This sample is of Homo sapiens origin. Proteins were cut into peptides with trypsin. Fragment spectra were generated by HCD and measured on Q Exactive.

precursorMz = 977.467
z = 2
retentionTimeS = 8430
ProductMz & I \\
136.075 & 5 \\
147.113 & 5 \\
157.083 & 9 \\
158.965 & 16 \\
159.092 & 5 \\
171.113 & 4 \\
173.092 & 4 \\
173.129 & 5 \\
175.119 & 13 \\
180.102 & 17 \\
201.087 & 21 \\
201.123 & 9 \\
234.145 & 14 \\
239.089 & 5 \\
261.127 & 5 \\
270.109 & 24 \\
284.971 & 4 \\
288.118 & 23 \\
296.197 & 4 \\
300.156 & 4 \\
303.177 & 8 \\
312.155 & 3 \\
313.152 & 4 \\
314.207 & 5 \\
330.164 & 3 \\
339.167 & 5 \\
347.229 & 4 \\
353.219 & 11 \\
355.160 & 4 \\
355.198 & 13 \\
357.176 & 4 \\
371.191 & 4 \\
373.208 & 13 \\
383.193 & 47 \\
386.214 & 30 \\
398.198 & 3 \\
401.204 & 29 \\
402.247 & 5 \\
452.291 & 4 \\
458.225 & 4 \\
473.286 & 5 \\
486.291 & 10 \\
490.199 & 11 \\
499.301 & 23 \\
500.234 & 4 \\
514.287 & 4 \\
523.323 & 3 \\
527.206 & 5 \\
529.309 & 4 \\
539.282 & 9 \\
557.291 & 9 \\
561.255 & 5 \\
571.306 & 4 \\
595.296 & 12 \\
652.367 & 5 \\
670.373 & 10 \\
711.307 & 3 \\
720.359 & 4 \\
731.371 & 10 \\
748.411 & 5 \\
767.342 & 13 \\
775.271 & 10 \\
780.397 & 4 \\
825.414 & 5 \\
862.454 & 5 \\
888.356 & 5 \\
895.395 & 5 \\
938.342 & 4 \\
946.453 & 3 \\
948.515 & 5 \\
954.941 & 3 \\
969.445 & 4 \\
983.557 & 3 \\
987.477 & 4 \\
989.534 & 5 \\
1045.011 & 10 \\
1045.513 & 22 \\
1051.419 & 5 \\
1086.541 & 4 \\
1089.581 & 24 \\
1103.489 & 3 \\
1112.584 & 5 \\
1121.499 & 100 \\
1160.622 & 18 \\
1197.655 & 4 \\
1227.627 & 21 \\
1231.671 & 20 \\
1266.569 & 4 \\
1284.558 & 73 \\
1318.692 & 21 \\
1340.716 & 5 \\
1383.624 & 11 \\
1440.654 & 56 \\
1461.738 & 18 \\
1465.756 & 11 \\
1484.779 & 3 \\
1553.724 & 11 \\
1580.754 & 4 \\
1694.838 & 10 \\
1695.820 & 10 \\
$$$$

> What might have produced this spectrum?
1. AESLIGVYPEQGDC[Methylthio]VISK, probability 99%

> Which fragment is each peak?
- Imm-Y, 136.075
- y1, 147.113
- int IG, 171.113
- a2, 173.092
- int SL-28, 173.129
- b2, 201.087
- int SL, 201.123
- y2, 234.145
- b3-18, 270.109
- b3, 288.118
- int SLI-18, 296.197
- int ESL-18, 312.155
- int SLI, 314.207
- int ESL, 330.164
- y3, 347.229
- int PEQ, 355.160
- a4, 373.208
- b4-18, 383.193
- b4, 401.204
- a5, 486.291
- b5, 514.287
- int PEQGD, 527.206
- y10^2, 561.255
- b6, 571.306
- y5, 595.296
- b7-18, 652.367
- b7, 670.373
- y7, 767.342
- y8, 895.395
- y10-18, 1103.489
- y10, 1121.499
- y11, 1284.558
- y12, 1383.624
- y13, 1440.654
- y14, 1553.724

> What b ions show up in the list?
b2, b3, b4, b5, b6 and b7.

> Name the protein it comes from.
Structural maintenance of chromosomes protein 1A (SMC1A, Q14683), residues 1197 to 1214.

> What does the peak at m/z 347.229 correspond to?
The peak at m/z 347.229 belongs to y3, i.e. the last 3 residues (ISK), charge 1+.

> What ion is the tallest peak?
The signal at m/z 1121.499 is annotated y10: the last 10 residues (PEQGDCVISK), charge 1+.